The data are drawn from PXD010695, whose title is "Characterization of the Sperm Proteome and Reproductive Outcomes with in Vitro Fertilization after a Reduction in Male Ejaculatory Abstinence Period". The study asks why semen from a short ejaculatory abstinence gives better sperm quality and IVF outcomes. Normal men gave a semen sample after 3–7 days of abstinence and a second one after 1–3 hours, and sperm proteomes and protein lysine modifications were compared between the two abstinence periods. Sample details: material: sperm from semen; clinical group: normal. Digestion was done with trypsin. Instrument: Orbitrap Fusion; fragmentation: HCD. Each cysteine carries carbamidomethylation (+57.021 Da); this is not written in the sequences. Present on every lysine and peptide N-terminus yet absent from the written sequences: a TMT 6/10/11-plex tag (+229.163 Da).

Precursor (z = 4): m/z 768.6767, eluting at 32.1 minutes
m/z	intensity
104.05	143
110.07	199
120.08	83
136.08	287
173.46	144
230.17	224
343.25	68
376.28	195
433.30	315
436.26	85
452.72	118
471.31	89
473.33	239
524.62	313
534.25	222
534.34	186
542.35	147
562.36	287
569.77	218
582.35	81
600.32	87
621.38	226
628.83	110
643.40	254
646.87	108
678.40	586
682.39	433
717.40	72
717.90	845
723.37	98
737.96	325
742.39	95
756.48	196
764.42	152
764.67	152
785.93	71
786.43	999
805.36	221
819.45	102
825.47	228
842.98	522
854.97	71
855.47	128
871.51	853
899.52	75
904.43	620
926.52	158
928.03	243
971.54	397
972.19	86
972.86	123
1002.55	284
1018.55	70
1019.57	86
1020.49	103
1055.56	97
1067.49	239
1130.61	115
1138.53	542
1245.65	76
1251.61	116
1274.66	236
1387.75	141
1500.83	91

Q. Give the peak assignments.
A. y9(2+) (786.43); b6 (871.51); y8(2+) (717.90); y10(2+) (842.98); y7(2+) (682.39); y13(2+) (971.54); y9(3+) (524.62); y2 (562.36); b7 (1002.55); b4 (643.40); y12(2+) (928.03); b10 (1274.66); cleaved tag (230.17); H immonium (110.07); b5 (756.48); y1 (376.28); p-17(4+) iso1 (764.67); p-17(4+) (764.42); b3 (542.35); M immonium (104.05); b11 (1387.75); b14(2+) iso1 (855.47); b8 (1130.61); y6(2+) (646.87); b13(2+) (819.45); b12 (1500.83); b2 (471.31); y5(2+) (582.35); y11(2+) (899.52); b14(2+) (854.97); b1 (343.25)

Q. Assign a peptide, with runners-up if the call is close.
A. LQATLDMQSGIIHAAEEKDWK
Confidence in the match: near certain

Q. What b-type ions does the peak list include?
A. b1, b2, b3, b4, b5, b6, b7, b8, b10, b11, b12, b13 and b14.

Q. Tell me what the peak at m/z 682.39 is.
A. At m/z 682.39: y7(2+), corresponding to the last 7 residues (AEEKDWK), charge 2+.

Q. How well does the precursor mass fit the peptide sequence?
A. Calculation gives m/z 768.6755, hence an error of +1.5 ppm.

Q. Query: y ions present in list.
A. y1, y2, y5, y6, y7, y8, y9, y10, y11, y12 and y13.